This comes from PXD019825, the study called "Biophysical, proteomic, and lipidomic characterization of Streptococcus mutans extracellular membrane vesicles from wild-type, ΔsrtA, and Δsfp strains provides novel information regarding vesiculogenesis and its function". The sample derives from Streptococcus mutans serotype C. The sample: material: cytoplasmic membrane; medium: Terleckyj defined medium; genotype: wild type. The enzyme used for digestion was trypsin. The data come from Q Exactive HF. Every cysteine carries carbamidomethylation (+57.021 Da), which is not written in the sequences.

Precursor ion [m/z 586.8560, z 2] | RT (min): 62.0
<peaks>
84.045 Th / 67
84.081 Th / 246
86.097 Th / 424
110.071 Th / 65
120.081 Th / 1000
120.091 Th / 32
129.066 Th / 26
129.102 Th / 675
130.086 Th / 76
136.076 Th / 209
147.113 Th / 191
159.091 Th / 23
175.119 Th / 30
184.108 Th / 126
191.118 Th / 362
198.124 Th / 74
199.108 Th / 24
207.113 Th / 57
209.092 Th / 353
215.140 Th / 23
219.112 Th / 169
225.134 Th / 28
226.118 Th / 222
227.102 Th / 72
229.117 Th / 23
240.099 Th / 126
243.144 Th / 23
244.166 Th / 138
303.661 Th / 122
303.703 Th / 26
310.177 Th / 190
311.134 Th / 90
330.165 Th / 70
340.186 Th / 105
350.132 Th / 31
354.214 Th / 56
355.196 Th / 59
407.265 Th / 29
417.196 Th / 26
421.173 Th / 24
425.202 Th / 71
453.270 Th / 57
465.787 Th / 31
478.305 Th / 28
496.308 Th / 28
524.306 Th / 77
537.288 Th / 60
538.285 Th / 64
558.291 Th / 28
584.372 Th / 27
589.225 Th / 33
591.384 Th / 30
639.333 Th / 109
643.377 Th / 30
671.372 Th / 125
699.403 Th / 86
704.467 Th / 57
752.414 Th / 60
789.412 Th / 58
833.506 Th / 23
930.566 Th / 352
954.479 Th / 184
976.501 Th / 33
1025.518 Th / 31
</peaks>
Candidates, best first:
* NKPELLAFIK (prob. 0.99)
Modifications: none
Elemental formula: C56H93N13O14
Calculated monoisotopic mass: 1171.6965 Da
Matched intensity: 53%
Backbone bonds with an ion: 7 of 9
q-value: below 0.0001
Source protein: ATP phosphoribosyltransferase (hisG, Q8DTQ6)
Organism: Streptococcus mutans
Measured neutral mass: 1171.697 Da
Order not fixed by the main ion series: N1-K2, F8-I9
Fragment assignments:
y1 +K	147.11
y3 +FI	407.27
y4 +A	478.31
y5 +L	591.38
y6 +L	704.47
y7 +E	833.51
y8 +P	930.57
y8^2+	465.79
b2 +NK	243.14
y1-H2O	129.10
y1-NH3	130.09
b2-H2O	225.13
b2-NH3	226.12
internal-PEL	340.19
internal-KPE	355.20
internal-PELL	453.27
internal-PELLA	524.31
internal-PELLAF	671.37
immonium E-H2O	84.05
immonium K-NH3	84.08
immonium L/I	86.10
immonium F	120.08
Further peaks fit a co-eluting peptide: FASDITLDYK, 2+, precursor 586.80. Ions: b2 219.11, y2 310.18, b4 421.17, y3 425.20, y4 538.29, y5 639.33, y6 752.41, y8 954.48, y9 1025.52